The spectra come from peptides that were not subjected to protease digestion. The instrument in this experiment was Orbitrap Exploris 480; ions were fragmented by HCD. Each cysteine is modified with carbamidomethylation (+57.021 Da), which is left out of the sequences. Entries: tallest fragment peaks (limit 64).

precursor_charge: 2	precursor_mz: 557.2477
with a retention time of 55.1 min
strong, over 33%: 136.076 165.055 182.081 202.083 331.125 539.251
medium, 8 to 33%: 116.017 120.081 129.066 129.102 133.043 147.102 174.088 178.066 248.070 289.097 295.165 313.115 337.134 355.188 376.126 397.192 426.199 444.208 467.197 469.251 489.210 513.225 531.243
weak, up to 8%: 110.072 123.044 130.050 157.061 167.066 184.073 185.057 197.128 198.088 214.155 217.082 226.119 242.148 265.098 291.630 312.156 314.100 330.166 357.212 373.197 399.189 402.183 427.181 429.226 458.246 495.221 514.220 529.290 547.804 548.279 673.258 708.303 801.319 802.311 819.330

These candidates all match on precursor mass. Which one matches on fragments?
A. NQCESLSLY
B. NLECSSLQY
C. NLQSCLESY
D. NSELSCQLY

Best fit: D
The number of matched b and y ions is 3 for A, 1 for B, 1 for C and 7 for D.

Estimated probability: 0.99
Matched peaks:
* 133.043 = imm C(cam)
* 136.076 = imm Y
* 174.088 = a2
* 182.081 = y1
* 184.073 = b2-H2O
* 185.057 = b2-NH3
* 202.083 = b2
* 214.155 = QL-CO internal
* 217.082 = SE internal
* 242.148 = QL internal
* 248.070 = SC internal
* 289.097 = CQ internal
* 295.165 = y2
* 312.156 = SEL-H2O internal
* 313.115 = b3-H2O
* 314.100 = b3-NH3
* 330.166 = SEL internal
* 331.125 = b3
* 376.126 = SCQ internal
* 402.183 = CQL internal
* 426.199 = b4-H2O
* 427.181 = b4-NH3
* 444.208 = b4
* 489.210 = LSCQ internal
* 513.225 = b5-H2O
* 514.220 = b5-NH3
* 531.243 = b5
* 673.258 = b6-H2O
* 801.319 = b7-H2O
* 802.311 = b7-NH3
* 819.330 = b7